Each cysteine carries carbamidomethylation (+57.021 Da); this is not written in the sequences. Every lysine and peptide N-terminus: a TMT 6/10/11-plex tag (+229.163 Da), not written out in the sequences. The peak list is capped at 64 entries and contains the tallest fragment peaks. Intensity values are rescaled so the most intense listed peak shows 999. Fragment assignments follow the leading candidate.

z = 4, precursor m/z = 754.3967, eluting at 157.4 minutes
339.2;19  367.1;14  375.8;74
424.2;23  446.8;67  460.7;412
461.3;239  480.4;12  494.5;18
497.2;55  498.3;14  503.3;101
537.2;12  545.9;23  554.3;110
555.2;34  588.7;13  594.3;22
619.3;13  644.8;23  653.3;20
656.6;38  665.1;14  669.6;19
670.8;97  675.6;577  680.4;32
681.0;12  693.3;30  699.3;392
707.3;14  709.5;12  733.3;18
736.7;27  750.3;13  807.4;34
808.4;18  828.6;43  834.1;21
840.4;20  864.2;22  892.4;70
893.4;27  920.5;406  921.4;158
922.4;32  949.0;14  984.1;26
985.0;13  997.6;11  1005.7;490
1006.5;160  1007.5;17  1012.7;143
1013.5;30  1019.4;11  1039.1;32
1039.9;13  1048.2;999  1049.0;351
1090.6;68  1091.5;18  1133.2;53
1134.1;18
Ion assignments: 497.2 (y5), 554.3 (y6 +G), 653.3 (y7 +V), 375.8 (y8++ +P), 807.4 (y9 +G), 920.5 (y10 +P(+15.99)), 460.7 (y10++), 828.6 (y18++), 864.2 (y19++ +A), 1005.7 (y22++ +P(+15.99)GL), 670.8 (y22+++), 594.3 (b4), 892.4 (b7 +LQG), 503.3 (b8++ +L), 834.1 (b15++), 984.1 (b18++ +GDQ), 1012.7 (b19++ +G), 1048.2 (b20++ +A), 1133.2 (b22++ +P(+15.99)G), 1039.1 (b20-H2O++), 498.3 (y5 iso1), 555.2 (y6 iso1), 808.4 (y9 iso1), 893.4 (b7 iso1), 921.4 (y10 iso1)
Suggested sequence: GYSGLQGLP(+15.99)GLAGLHGDQGAP(+15.99)GPVGPAGPR
Confidence: moderate

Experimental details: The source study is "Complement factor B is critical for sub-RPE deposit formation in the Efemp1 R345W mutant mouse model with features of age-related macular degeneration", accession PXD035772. The sample analysed here came from Mus musculus. The digest was prepared with trypsin. MS2 spectra: CID, acquired on Orbitrap Fusion Lumos. MS2 resolution: low (0.5 m/z tolerance).